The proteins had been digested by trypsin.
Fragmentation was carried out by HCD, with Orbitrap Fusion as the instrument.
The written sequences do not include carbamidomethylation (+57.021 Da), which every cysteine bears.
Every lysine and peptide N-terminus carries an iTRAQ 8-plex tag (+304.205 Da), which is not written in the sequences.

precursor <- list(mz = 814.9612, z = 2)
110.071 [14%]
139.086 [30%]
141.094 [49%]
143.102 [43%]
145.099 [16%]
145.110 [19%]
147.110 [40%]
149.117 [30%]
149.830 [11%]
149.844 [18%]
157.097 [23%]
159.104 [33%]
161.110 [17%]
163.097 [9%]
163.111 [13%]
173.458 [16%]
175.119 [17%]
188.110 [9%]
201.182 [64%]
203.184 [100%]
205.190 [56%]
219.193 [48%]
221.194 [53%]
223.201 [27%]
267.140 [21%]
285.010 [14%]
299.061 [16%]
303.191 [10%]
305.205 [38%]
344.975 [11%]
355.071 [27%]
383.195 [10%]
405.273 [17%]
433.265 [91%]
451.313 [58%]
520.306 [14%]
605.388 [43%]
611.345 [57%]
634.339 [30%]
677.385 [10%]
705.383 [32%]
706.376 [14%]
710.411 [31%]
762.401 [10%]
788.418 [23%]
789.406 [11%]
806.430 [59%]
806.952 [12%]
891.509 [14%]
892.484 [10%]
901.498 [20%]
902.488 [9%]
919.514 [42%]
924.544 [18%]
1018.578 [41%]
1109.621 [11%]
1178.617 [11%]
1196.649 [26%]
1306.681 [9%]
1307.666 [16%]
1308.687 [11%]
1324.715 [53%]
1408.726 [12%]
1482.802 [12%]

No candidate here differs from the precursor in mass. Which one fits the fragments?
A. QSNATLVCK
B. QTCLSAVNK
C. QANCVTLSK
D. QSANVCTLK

QSNATLVCK, listed as A.

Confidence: very high
Annotation:
405.273 → a(1)
433.265 → b(1)
451.313 → y(1)
520.306 → b(2)
611.345 → y(2)
634.339 → b(3)
677.385 → a(4)
705.383 → b(4)
710.411 → y(3)
788.418 → b(5)-H2O
789.406 → b(5)-NH3
806.430 → b(5)
891.509 → a(6)
901.498 → b(6)-H2O
902.488 → b(6)-NH3
919.514 → b(6)
924.544 → y(5)
1018.578 → b(7)
1109.621 → y(7)
1178.617 → b(8)
1196.649 → y(8)